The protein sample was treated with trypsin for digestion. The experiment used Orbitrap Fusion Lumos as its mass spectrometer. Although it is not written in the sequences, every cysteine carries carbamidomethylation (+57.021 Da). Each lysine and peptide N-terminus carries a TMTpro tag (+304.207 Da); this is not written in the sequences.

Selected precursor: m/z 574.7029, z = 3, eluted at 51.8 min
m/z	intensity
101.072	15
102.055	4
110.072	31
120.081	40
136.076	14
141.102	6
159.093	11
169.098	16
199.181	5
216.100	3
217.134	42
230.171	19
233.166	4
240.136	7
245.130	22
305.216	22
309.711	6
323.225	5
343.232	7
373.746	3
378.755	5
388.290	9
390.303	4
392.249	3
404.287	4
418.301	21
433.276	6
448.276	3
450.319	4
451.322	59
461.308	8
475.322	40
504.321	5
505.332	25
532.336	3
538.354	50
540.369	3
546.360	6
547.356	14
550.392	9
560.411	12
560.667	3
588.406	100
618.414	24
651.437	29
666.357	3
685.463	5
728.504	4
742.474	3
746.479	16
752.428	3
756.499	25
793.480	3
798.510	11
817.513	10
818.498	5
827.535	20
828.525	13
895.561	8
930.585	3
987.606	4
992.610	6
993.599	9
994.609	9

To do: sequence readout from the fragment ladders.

From precursor m/z 574.7029 and charge 3+, the neutral mass comes to 1721.087 Da.

y series, C-terminal residue first, counted from water plus a proton (19.018):
y1 451.322: +432.304 = K(+304.21)
y2 538.354: +87.032 = S
y3 651.437: +113.083 = L/I
y4 798.510: +147.073 = F
y5 895.561: +97.051 = P
From the final y ion to the whole peptide (MH+): 826.53 = a gap that this step does not resolve

Reading from the N-terminal end, the b series starts at a proton (1.007):
b1 418.301: +417.294 = L/I with the terminal +304.21
b2 475.322: +57.021 = G
b3 588.406: +113.084 = L/I
b4 685.463: +97.057 = P
b5 756.499: +71.036 = A
b6 827.535: +71.036 = A

The peptide in the match is IGLPAAPFLSK, at 1721.074 Da by calculation. The masses do not tell L from I, so that choice is not read from the ladders.

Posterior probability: 0.99
Peak labels:
* 451.322 = y1 +K
* 538.354 = y2 +S
* 651.437 = y3 +L
* 798.510 = y4 +F
* 895.561 = y5 +P
* 418.301 = b1 +I
* 475.322 = b2 +G
* 588.406 = b3 +L
* 685.463 = b4 +P
* 756.499 = b5 +A
* 827.535 = b6 +A
* 390.303 = a1
* 560.411 = a3
* 728.504 = a5
* 141.102 = int PA-CO
* 169.098 = int PA
* 217.134 = int PF-CO
* 240.136 = int PAA
* 245.130 = int PF
* 120.081 = imm F
* 305.216 = intact tag